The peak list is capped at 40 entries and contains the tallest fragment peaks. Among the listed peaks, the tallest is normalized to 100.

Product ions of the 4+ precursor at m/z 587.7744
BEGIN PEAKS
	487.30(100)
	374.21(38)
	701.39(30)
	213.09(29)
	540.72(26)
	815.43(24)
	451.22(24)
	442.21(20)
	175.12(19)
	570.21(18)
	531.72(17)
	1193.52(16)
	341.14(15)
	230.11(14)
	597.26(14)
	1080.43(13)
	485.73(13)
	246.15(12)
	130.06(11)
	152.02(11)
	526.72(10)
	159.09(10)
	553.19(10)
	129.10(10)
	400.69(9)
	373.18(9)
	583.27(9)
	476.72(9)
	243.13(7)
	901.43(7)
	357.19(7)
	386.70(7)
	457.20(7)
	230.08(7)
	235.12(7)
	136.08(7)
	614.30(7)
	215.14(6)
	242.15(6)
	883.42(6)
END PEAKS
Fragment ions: 175.12 (y1+), 246.15 (y2+), 374.21 (y3+), 487.30 (y4+), 701.39 (y6+), 815.43 (y7+), 1193.52 (b9+), 597.26 (b9++), 357.19 (y3-NH3+), 213.09 (int. PD), 230.08 (int. ND), 242.15 (int. IQ), 341.14 (int. PDQ), 457.20 (int. QNDV), 570.21 (int. PDQND), 136.08 (immonium Y), 159.09 (immonium W)
Sequence: QYLHQWSCFPDQNDVIQAR (90%)
Backbone bonds with an ion: 7 of 18
From protein: Nebulin (Neb, A0A571BF58)
Location: 4565-4583

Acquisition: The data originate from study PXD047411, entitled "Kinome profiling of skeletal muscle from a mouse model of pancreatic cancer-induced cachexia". Sample: Mus musculus. Recorded for this sample: strain: C57BL/6J; material: quadriceps muscle; extract: multiplexed kinase inhibitor bead enrichment. The protein sample was treated with trypsin for digestion. These are HCD spectra acquired on Q Exactive HF.